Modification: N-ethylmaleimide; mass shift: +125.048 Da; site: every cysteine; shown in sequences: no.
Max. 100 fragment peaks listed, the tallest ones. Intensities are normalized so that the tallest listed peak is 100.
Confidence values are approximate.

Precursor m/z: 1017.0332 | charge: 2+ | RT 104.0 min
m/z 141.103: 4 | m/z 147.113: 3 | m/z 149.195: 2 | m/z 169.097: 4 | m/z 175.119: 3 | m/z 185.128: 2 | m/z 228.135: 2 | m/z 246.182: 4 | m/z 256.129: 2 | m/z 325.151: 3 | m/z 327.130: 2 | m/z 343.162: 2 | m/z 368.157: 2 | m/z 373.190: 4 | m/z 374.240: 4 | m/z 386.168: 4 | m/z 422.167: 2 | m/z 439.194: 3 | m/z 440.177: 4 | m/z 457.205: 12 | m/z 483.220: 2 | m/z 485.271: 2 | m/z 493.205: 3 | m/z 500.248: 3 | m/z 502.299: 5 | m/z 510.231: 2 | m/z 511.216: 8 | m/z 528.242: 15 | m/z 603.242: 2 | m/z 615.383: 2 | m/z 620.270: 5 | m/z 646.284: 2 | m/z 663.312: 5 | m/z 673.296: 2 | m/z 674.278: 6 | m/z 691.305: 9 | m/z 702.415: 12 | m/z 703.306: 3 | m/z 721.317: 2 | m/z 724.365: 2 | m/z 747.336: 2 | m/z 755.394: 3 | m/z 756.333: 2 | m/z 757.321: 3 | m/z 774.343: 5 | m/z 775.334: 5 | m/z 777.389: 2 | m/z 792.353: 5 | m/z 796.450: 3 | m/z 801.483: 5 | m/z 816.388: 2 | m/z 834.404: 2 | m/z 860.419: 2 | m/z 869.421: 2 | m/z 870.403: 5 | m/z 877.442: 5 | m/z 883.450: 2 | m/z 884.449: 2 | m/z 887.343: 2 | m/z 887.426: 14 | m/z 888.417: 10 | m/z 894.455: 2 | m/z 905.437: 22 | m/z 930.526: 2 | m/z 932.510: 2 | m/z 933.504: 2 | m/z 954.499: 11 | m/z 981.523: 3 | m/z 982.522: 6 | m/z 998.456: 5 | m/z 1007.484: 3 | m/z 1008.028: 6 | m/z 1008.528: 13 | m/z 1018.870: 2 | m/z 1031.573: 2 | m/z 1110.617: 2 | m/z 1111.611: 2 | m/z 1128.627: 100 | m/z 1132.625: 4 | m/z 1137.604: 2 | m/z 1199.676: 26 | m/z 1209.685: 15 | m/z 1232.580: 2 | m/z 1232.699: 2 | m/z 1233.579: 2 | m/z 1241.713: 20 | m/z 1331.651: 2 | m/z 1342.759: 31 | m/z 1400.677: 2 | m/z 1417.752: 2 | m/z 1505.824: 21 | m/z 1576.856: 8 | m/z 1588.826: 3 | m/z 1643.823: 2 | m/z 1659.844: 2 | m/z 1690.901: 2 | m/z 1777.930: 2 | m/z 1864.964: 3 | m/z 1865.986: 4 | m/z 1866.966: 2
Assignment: APSSNAYTLPTEVSLQQVK
ID confidence: 0.99
Mods: none | Molecular formula: C89H145N23O31 | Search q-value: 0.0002 | Protein match: Peptide-N(4)-(N-acetyl-beta-glucosaminyl)asparagine amidase (Pngl, Q7KRR5) | Observed mass: 2032.052 Da
Fragment ions: 141.103 = a2 | 147.113 = y1 | 169.097 = b2 | 228.135 = a3 | 246.182 = y2 | 256.129 = b3 | 325.151 = b4-H2O | 343.162 = b4 | 374.240 = y3 | 386.168 = internal PSSN | 439.194 = b5-H2O | 440.177 = b5-NH3 | 457.205 = b5 | 485.271 = y4-NH3 | 500.248 = a6 | 502.299 = y4 | 510.231 = b6-H2O | 511.216 = b6-NH3 | 528.242 = b6 | 615.383 = y5 | 620.270 = internal PSSNAY | 663.312 = a7 | 673.296 = b7-H2O | 674.278 = b7-NH3 | 691.305 = b7 | 702.415 = y6 | 774.343 = b8-H2O | 775.334 = b8-NH3 | 792.353 = b8 | 801.483 = y7 | 877.442 = a9 | 887.426 = b9-H2O | 888.417 = b9-NH3 | 905.437 = b9 | 930.526 = y8 | 1008.028 = precursor-H2O^2 | 1008.528 = precursor-NH3^2 | 1031.573 = y9 | 1110.617 = y10-H2O | 1111.611 = y10-H2O isotope | 1128.627 = y10 | 1232.580 = b12 | 1233.579 = b12 isotope | 1241.713 = y11 | 1331.651 = b13 | 1342.759 = y12 | 1400.677 = b14-H2O | 1505.824 = y13 | 1576.856 = y14 | 1690.901 = y15 | 1777.930 = y16 | 1864.964 = y17

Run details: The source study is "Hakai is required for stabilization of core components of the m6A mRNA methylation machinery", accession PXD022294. The sample was prepared from Drosophila melanogaster. Experimental condition: strain: S2R+; material: cells; silac mix: Hakai knockdown (heavy) vs lacZ control knockdown (light), forward. For digestion, trypsin was used. The spectra come from Q Exactive Plus, and fragmentation was by HCD.